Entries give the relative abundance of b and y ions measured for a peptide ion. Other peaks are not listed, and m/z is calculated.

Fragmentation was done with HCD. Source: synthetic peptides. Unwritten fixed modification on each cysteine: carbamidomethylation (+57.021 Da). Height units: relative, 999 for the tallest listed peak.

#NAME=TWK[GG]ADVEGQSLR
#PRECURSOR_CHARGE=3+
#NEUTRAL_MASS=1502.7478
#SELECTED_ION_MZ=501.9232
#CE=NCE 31
mz           INTENSITY    label
======================================
175.119      130          y1+
252.150      20           y4++
280.661      10           y5++
288.134      180          b2+
288.203      70           y2+
301.158      10           b4++
358.672      30           b5++
375.235      280          y3+
394.717      50           y7++
408.206      20           b6++
472.727      10           b7++
503.294      150          y4+
530.272      90           b3+
560.315      999          y5+
601.309      40           b4+
608.818      200          y10++
689.358      470          y6+
701.857      30           y11++
716.336      120          b5+
788.426      70           y7+
815.405      100          b6+
903.453      100          y8+
944.447      10           b7+
974.490      80           y9+

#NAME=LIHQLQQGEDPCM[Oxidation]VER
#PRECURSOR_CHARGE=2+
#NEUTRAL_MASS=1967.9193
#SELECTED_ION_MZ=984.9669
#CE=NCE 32
mz           INTENSITY    label
======================================
175.119      156          y1+
304.162      65           y2+
364.234      714          b3+
492.293      584          b4+
605.377      246          b5+
733.436      169          b6+
807.349      999          y6+
861.494      156          b7+
871.883      376          y14++
922.376      65           y7+
1047.558     65           b9+
1108.440     234          y9+
1162.585     221          b10+
1236.498     130          y10+
1364.557     169          y11+
1477.641     272          y12+
1605.700     169          y13+

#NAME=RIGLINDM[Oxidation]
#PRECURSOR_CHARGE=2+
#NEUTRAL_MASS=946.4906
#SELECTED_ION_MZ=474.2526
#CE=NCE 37
mz           INTENSITY    label
======================================
166.053      999          y1+
270.192      50           b2+
281.080      340          y2+
327.214      160          b3+
391.730      20           b7++
395.123      60           y3+
440.298      999          b4+
553.382      519          b5+
667.425      539          b6+
782.452      509          b7+

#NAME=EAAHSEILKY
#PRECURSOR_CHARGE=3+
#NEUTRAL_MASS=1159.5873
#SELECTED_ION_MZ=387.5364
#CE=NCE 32
mz           INTENSITY    label
======================================
182.081      300          y1+
201.087      10           b2+
212.134      20           y3++
310.176      999          y2+
409.183      30           b4+
423.260      430          y3+
445.243      100          y7++
480.761      60           y8++
496.215      230          b5+
516.280      30           y9++
536.344      80           y4+
625.258      30           b6+
665.387      20           y5+
752.419      70           y6+
889.478      10           y7+

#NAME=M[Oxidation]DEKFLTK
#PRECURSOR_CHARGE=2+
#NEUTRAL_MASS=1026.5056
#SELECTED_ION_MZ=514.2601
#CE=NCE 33
mz           INTENSITY    label
======================================
147.113      999          y1+
248.160      549          y2+
263.070      280          b2+
361.245      210          y3+
383.229      80           y6++
392.112      180          b3+
440.742      130          y7++
508.313      330          y4+
520.207      70           b4+
636.408      200          y5+
667.276      190          b5+
765.451      240          y6+
780.360      110          b6+
880.477      200          y7+

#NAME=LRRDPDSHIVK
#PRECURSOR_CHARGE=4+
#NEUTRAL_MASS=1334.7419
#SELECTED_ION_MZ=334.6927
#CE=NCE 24
mz           INTENSITY    label
======================================
147.113      180          y1+
180.136      50           y3++
213.650      30           b3++
246.181      140          y2+
248.666      50           y4++
271.164      999          b4++
292.182      380          y5++
326.502      90           b8+++
359.265      130          y3+
364.197      20           b9+++
377.204      639          b6++
397.219      20           b10+++
398.222      310          y7++
420.720      100          b7++
489.249      559          b8++
496.324      20           y4+
541.320      20           b4+
545.791      120          b9++
583.356      30           y5+
698.383      60           y6+

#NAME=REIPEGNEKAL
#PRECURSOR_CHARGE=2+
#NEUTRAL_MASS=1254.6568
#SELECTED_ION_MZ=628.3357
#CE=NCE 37
mz           INTENSITY    label
======================================
132.102      70           y1+
203.139      90           y2+
286.151      170          b2+
313.169      10           b5++
331.234      130          y3+
399.235      749          b3+
460.277      20           y4+
463.222      30           b8++
496.288      20           b4+
562.788      699          b10++
625.330      380          b5+
631.341      20           y6+
682.352      290          b6+
796.395      619          b7+
857.436      30           y8+
925.437      999          b8+
1053.532     200          b9+

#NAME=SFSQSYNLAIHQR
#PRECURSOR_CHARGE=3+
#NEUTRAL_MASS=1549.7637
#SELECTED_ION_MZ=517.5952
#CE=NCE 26
mz           INTENSITY    label
======================================
175.119      20           y1+
220.622      20           y3++
235.108      250          b2+
277.164      10           y4++
303.178      60           y2+
312.682      20           y5++
322.140      30           b3+
369.224      10           y6++
426.246      30           y7++
440.236      160          y3+
507.778      90           y8++
551.294      360          y9++
553.320      120          y4+
615.323      110          y10++
624.358      160          y5+
658.839      999          y11++
732.373      20           y12++
737.442      50           y6+
851.485      80           y7+
1014.548     40           y8+
1101.580     80           y9+

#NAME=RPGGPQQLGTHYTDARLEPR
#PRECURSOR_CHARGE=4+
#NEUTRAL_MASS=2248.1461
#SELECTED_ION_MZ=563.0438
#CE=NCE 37
mz           INTENSITY    label
======================================
175.119      120          y1+
233.132      80           b5++
254.161      80           b2+
272.172      859          y2+
297.161      140          b6++
311.183      20           b3+
361.191      120          b7++
368.204      390          b4+
371.222      999          y6++
401.214      20           y3+
417.733      20           b8++
419.883      40           y10+++
446.243      20           b9++
465.257      30           b5+
472.572      20           y12+++
479.259      50           y8++
496.767      20           b10++
510.267      10           y13+++
514.298      70           y4+
560.791      210          y9++
579.292      20           b16+++
593.315      330          b6+
629.320      150          y10++
646.828      30           b12++
660.001      20           b18+++
679.844      80           y11++
697.352      10           b13++
698.356      20           y19+++
708.355      380          y12++
721.374      260          b7+
741.437      60           y6+
754.866      90           b14++
764.897      160          y13++
828.926      50           y14++
834.458      40           b8+
891.480      60           b9+
941.482      20           y16++
957.511      20           y8+
992.527      100          b10+
1129.586     20           b11+
1257.633     30           y10+

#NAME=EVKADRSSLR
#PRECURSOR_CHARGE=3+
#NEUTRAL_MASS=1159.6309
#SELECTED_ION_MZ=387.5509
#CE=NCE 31
mz           INTENSITY    label
======================================
175.119      190          y1+
288.203      20           y2+
309.688      220          y5++
367.201      140          y6++
375.235      40           y3+
393.709      20           b7++
402.720      999          y7++
462.267      90           y4+
466.767      969          y8++
493.767      30           b9++
516.301      110          y9++

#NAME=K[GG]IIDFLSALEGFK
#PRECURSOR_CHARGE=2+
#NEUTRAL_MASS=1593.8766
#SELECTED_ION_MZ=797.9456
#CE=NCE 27
mz           INTENSITY    label
======================================
147.113      40           y1+
294.181      20           y2+
351.203      130          y3+
356.229      460          b2+
469.313      380          b3+
480.245      100          y4+
584.340      120          b4+
593.329      70           y5+
664.366      80           y6+
731.409      110          b5+
751.398      260          y7+
844.493      120          b6+
864.483      190          y8+
931.525      30           b7+
1002.562     40           b8+
1011.551     200          y9+
1115.646     40           b9+
1126.578     539          y10+
1239.662     999          y11+
1244.688     50           b10+
1301.710     20           b11+
1352.746     80           y12+
1448.778     20           b12+